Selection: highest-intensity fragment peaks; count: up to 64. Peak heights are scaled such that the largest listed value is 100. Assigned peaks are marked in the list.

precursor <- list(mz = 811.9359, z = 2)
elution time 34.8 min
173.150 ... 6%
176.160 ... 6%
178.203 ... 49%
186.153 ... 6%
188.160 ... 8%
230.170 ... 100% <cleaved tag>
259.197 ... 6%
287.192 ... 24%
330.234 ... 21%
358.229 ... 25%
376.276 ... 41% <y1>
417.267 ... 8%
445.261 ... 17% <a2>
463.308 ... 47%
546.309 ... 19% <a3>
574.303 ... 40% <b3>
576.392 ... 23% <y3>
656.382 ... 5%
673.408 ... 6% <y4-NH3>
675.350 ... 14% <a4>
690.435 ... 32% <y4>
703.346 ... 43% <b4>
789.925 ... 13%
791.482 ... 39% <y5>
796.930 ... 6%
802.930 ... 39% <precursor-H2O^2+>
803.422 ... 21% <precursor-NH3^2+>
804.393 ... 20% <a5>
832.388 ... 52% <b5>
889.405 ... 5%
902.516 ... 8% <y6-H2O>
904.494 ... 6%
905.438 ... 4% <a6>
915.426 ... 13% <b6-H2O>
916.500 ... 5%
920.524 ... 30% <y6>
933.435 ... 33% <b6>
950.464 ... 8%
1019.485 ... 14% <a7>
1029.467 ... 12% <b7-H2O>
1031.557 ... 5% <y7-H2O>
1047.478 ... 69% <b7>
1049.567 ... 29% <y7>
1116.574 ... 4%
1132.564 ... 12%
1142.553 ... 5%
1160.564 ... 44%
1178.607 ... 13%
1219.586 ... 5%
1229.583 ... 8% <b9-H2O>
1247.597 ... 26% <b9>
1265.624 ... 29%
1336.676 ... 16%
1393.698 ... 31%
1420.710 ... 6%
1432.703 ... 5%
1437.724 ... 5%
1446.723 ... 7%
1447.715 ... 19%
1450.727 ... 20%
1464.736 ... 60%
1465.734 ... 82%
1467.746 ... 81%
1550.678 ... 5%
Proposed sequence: [+229.1629]-ENTEETNSLK[+229.1629] 70%
Neutral mass: 1621.857 Da

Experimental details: Species: Mus musculus. Recorded for this sample: run type: fraction series; material: liver; genotype: Hlcs floxed; time: 24 h fasted; tmt mix: eGFP-injected control and iCre-injected Hlcs liver knockout; fraction: 23. Digestion of the proteins employed trypsin. Instrument and fragmentation method: Orbitrap Fusion Lumos, HCD.